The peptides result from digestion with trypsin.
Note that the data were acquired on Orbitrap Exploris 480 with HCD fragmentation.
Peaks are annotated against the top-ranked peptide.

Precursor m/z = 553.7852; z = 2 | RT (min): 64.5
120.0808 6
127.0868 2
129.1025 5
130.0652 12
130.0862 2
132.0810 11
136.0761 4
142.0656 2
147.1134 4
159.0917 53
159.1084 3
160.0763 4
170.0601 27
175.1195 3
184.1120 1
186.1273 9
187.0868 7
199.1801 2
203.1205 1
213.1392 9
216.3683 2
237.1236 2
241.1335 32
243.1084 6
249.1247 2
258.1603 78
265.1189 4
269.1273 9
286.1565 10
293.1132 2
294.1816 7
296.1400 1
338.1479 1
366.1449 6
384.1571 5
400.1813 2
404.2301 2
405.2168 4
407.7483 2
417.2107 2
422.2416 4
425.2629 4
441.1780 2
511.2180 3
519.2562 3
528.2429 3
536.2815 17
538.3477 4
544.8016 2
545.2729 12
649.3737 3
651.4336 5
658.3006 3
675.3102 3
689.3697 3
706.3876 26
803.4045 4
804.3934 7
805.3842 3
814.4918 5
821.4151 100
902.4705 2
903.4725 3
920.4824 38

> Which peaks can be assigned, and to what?
- y1 +K, 147.1134
- y2 +F, 294.1816
- y3 +Q, 422.2416
- y4 +N, 536.2815
- y5 +I, 649.3737
- y6 +G, 706.3876
- y7 +D, 821.4151
- y8 +V, 920.4824
- b2 +WV, 286.1565
- y1-H2O, 129.1025
- y1-NH3, 130.0862
- y3-H2O, 404.2301
- y3-NH3, 405.2168
- y4-NH3, 519.2562
- y6-NH3, 689.3697
- y7-H2O, 803.4045
- y7-NH3, 804.3934
- y8-H2O, 902.4705
- y8-NH3, 903.4725
- a2, 258.1603
- precursor-NH3²⁺, 545.2729
- internal NQ, 243.1084
- internal DGIN, 400.1813
- imm(F), 120.0808
- imm(W), 159.0917

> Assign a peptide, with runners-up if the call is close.
WVDGINQFK - almost certain, 99%